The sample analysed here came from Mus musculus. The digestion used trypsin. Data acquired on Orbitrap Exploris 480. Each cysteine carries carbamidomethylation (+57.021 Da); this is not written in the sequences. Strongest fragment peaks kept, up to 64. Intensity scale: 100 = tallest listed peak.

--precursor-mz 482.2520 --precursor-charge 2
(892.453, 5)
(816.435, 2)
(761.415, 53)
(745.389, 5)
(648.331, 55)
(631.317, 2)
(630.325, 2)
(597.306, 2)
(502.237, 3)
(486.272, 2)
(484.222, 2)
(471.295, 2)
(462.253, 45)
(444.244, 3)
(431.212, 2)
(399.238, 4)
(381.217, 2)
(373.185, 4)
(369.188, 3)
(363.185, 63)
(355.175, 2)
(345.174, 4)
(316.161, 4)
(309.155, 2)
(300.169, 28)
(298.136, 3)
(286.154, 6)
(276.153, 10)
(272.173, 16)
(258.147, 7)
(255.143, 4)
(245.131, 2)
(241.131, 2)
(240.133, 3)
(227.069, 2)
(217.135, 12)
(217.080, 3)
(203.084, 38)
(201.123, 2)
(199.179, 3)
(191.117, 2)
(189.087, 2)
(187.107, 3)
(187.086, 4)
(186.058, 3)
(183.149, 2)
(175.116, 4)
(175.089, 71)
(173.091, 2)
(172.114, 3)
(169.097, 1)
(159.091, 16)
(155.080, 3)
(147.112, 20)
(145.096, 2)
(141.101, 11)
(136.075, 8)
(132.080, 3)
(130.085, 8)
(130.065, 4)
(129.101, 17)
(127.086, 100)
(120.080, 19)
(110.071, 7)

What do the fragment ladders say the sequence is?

A neutral mass of 962.489 Da follows from the precursor at m/z 482.2520 with charge 2+.

For the y series, read from the C-terminus and start from water plus a proton (19.018):
y1 147.112: +128.094 = K
y2 276.153: +129.041 = E
y3 363.185: +87.032 = S
y4 462.253: +99.068 = V
y5 648.331: +186.078 = W
y6 761.415: +113.084 = L/I
y7 892.453: +131.038 = M
How far from the last y ion to MH+? 71.04 = A

Assigned peptide AMLWVSEK, theoretical mass 962.490 Da. Caveat: nothing in these steps tells L from I.

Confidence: 99%
Identified fragments:
y1+ +K: 147.112
y2+ +E: 276.153
y3+ +S: 363.185
y4+ +V: 462.253
y5+ +W: 648.331
y6+ +L: 761.415
y7+ +M: 892.453
b2+ +AM: 203.084
y1-H2O+: 129.101
y1-NH3+: 130.085
y3-H2O+: 345.174
y4-H2O+: 444.244
y5-H2O+: 630.325
a2+: 175.089
int(VS-H2O): 169.097
int(VS): 187.107
int(SE-CO): 189.087
int(SE): 217.080
int(ML-CO): 217.135
int(ML): 245.131
int(LW-CO): 272.173
int(WV): 286.154
int(LW): 300.169
int(WVS-H2O): 355.175
int(WVS): 373.185
int(LWV): 399.238
imm W: 159.091